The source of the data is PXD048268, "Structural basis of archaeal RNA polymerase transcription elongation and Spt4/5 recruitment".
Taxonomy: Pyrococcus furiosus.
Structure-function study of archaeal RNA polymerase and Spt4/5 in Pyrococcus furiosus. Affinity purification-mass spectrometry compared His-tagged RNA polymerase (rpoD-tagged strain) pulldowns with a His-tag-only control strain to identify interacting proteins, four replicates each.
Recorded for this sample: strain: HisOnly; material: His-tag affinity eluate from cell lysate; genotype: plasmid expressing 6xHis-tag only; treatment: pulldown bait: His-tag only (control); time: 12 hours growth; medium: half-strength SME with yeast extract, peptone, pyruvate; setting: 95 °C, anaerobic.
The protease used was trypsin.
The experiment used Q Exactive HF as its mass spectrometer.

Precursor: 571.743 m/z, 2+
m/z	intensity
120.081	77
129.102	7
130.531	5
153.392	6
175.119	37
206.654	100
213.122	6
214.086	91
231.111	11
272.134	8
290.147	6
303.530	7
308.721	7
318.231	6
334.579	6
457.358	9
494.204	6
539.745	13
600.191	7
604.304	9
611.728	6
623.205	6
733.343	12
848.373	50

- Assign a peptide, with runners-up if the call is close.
  FM[Oxidation]DENSIDR (almost certain, 99%)

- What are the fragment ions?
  [(175.119, "y1"), (290.147, "y2"), (604.304, "y5"), (733.343, "y6"), (848.373, "y7"), (272.134, "y2-H2O"), (231.111, "b2-CH4SO"), (539.745, "p-CH4SO²⁺"), (120.081, "imm. F")]

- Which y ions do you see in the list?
  y1, y2, y5, y6 and y7.

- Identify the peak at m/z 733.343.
  m/z 733.343: y6, the last 6 residues (ENSIDR), charge 1+.

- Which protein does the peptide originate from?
  Xaa-Pro dipeptidase (pepQ, P81535), residues 11 to 19.